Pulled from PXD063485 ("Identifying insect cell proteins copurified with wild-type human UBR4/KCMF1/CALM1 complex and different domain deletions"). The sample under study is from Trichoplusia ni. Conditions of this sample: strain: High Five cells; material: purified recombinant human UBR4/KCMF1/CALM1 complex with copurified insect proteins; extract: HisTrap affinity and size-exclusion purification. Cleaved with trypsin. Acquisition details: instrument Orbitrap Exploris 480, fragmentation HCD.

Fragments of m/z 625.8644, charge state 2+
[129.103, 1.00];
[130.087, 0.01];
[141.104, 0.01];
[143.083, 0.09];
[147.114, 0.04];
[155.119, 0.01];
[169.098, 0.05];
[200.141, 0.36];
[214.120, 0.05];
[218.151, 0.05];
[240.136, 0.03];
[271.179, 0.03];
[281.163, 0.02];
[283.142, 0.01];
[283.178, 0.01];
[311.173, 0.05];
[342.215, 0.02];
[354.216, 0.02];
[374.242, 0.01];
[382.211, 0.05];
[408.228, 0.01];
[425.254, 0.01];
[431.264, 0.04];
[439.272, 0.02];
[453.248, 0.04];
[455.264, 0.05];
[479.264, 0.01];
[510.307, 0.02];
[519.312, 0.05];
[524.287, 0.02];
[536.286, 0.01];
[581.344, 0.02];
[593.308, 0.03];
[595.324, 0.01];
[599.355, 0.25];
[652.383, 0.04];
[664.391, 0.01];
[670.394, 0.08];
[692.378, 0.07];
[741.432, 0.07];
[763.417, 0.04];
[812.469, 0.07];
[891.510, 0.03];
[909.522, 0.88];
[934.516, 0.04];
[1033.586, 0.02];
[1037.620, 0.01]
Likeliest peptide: AAAKPAAAPAGGVAK, high, 99%
Chemical formula: C55H95N17O16; Calculated monoisotopic mass: 1249.7143 Da; Mass error: -0.0 ppm; Explained intensity: 92%; Cleavages seen: 12 of 14; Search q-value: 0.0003; Protein's organism: Trichoplusia ni; Measured neutral mass: 1249.714 Da; Order not fixed by the main ion series: P9-A10
Annotated peaks:
  129.10 y1-H2O
  130.09 y1-NH3
  141.10 internal-PA-CO
  143.08 b2
  147.11 y1
  169.10 internal-PA
  200.14 y2-H2O
  214.12 b3
  218.15 y2
  240.14 internal-PAA
  271.18 internal-AAK
  283.14 internal-PAGG
  311.17 internal-PAAA
  342.22 b4
  374.24 y4
  382.21 internal-PAGGV
  408.23 internal-PAAAP
  431.26 y5
  439.27 b5
  453.25 internal-PAGGVA
  455.26 y11²⁺
  479.26 internal-PAAAPA
  510.31 b6
  519.31 y12²⁺
  581.34 b7
  599.36 y7
  652.38 b8
  670.39 y8
  741.43 y9
  812.47 y10
  909.52 y11
  934.52 b12
  1033.59 b13
  1037.62 y12